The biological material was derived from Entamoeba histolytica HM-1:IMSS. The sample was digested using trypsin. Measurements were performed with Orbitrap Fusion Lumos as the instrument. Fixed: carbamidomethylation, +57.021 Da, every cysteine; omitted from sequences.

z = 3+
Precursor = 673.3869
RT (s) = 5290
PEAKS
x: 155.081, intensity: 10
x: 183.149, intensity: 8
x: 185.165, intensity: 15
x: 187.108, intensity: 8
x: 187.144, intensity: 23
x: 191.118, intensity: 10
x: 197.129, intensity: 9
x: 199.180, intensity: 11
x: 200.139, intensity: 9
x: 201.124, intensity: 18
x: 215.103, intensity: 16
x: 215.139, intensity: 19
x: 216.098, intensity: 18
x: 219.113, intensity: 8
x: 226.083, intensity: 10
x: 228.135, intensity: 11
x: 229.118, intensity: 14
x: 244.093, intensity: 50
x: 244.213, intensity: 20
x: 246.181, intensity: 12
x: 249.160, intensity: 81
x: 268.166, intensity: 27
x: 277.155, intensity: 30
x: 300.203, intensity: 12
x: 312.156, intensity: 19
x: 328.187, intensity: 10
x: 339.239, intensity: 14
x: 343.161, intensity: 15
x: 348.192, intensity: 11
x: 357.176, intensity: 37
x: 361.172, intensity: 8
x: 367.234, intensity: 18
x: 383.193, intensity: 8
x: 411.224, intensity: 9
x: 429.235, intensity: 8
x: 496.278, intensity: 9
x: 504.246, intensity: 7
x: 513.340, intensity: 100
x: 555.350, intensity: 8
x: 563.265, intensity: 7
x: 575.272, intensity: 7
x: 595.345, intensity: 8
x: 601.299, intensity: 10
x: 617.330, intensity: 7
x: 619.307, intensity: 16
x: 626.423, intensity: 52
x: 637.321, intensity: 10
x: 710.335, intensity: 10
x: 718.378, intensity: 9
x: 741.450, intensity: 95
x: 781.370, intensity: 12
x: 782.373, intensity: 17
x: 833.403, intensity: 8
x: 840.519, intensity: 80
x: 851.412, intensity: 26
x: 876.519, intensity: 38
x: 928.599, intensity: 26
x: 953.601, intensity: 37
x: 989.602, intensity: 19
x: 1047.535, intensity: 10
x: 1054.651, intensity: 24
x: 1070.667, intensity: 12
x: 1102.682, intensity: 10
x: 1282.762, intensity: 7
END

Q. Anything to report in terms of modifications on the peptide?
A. Negative.

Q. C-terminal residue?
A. K, lysine.

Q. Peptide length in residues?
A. A total of 19 residues.

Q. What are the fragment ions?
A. PG internal = 155.081; SV internal = 187.108; LT-CO internal = 187.144; LT-H2O internal = 197.129; DL-CO internal = 201.124; VD internal = 215.103; LT internal = 215.139; DL internal = 229.118; y2 = 246.181; a2 = 249.160; LPG internal = 268.166; b2 = 277.155; VDL internal = 328.187; SSSV internal = 361.172; PGLV internal = 367.234; DLPG internal = 383.193; VDLT internal = 429.235; y5 = 513.340; b6-H2O = 619.307; y6 = 626.423; b6 = 637.321; b7-H2O = 718.378; y7 = 741.450; b8-H2O = 833.403; y8 = 840.519; b8 = 851.412; y9 = 953.601; b10-H2O = 1047.535; y10 = 1054.651; y12 = 1282.762

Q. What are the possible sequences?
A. IYSSSVVDLTLVDLPGLVK 99%
Another precursor seems to contribute: NELIFLENILK, charge 2, m/z 673.39; its peaks: b2 = 244.093; b3 = 357.176; b5 = 617.330; y7 = 876.519; y8 = 989.602; y9 = 1102.682